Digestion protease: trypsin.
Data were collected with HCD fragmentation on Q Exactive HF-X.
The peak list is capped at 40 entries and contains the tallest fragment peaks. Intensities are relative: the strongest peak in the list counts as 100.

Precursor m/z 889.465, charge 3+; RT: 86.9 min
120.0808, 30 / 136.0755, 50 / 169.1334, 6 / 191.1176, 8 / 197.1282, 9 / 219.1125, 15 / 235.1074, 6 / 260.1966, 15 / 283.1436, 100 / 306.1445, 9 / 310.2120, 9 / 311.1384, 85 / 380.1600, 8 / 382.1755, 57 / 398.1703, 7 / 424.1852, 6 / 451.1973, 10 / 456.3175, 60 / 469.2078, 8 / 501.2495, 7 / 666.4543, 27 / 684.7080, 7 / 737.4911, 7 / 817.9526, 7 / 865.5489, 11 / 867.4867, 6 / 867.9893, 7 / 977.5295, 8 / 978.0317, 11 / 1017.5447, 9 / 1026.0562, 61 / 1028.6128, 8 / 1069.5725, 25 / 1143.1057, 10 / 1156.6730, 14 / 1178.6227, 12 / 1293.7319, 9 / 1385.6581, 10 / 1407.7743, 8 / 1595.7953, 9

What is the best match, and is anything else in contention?
YFAFSPGYVNLNHGAYGAAPLPVLK (confidence 99%)

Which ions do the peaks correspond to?
120.0808: imm(F) | 136.0755: imm(Y) | 169.1334: PV-CO internal | 191.1176: FA-CO internal | 197.1282: PV internal | 219.1125: FA internal | 235.1074: FS internal | 260.1966: y2 | 283.1436: a2 | 306.1445: AFS internal | 310.2120: LPV internal | 311.1384: b2 | 382.1755: b3 | 456.3175: y4 | 666.4543: y6 | 737.4911: y7 | 817.9526: y16 2+ | 865.5489: y9 | 867.4867: y17 2+ | 867.9893: y17 2+ M+1 | 977.5295: y19 2+ | 978.0317: y19 2+ M+1 | 1017.5447: y20-NH3 2+ | 1026.0562: y20 2+ | 1028.6128: y10 | 1069.5725: y21 2+ | 1143.1057: y22 2+ | 1156.6730: y12 | 1178.6227: y23 2+ | 1293.7319: y13 | 1407.7743: y14